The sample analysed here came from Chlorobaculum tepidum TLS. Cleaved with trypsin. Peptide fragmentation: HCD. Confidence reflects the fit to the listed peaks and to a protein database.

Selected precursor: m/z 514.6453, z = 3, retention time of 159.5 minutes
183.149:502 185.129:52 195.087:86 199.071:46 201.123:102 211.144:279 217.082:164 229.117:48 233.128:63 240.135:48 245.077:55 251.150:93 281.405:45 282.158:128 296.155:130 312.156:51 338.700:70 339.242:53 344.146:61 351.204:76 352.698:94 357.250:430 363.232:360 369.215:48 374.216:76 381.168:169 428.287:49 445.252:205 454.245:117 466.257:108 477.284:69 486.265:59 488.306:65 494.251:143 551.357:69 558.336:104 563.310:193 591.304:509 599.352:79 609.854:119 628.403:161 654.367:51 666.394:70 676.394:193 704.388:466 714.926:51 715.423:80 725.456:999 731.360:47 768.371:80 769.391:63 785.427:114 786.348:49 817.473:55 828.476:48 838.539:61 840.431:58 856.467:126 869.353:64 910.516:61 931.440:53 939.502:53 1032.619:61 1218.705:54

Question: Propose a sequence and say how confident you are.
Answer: IPIWGHIPLSAPLK - 0.99

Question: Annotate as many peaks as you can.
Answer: [(357.250, "y3+"), (428.287, "y4+"), (628.403, "y6+"), (725.456, "y7+"), (363.232, "y7++"), (838.539, "y8+"), (488.306, "y9++"), (1032.619, "y10+"), (1218.705, "y11+"), (609.854, "y11++"), (666.394, "y12++"), (714.926, "y13++"), (211.144, "b2+"), (704.388, "b6+"), (352.698, "b6++"), (817.473, "b7+"), (339.242, "y3-H2O+"), (183.149, "a2+"), (676.394, "a6+"), (195.087, "int. GH"), (201.123, "int. LS"), (251.150, "int. HI"), (369.215, "int. PLSA"), (381.168, "int. WGH"), (454.245, "int. PIWG"), (494.251, "int. IWGH"), (591.304, "int. PIWGH"), (715.423, "y13++ isotope")]

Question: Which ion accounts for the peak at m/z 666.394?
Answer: For m/z 666.394, the assignment is y12++: the last 12 residues (IWGHIPLSAPLK), charge 2+.

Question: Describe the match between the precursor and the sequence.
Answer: A theoretical m/z of 514.6449 puts the error at +0.7 ppm.

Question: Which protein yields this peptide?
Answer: HD/PDEase domain-containing protein (CT1906, Q8KB83), residues 17 to 30.

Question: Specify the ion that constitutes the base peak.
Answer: For m/z 725.456, the assignment is y7+: the last 7 residues (PLSAPLK), charge 1+.